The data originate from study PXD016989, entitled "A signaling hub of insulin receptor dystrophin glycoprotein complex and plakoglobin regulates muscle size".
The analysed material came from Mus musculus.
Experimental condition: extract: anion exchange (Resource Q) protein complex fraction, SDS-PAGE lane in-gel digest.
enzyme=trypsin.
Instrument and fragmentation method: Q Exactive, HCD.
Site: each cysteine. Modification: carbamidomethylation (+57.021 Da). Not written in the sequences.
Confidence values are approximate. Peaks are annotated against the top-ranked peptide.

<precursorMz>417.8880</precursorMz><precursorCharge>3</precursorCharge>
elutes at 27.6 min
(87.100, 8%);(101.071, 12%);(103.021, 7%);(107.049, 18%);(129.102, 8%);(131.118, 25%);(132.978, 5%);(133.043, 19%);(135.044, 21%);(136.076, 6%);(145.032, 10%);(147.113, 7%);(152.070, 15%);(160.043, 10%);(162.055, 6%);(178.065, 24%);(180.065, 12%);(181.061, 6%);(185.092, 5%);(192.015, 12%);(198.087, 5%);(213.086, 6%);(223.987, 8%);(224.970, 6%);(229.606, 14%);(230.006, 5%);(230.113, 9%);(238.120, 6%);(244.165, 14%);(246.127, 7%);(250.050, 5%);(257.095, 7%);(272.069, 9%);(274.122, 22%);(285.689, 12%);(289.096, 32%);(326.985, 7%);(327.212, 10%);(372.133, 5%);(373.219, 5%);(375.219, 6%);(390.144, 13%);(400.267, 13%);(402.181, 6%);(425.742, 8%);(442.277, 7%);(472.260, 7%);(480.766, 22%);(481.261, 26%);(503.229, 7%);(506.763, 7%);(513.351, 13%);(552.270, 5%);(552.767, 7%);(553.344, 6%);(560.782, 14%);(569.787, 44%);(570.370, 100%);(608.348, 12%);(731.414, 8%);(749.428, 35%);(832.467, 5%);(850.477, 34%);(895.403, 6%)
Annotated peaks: -
Ranked matches: not identified
Observed mass: 1250.642 Da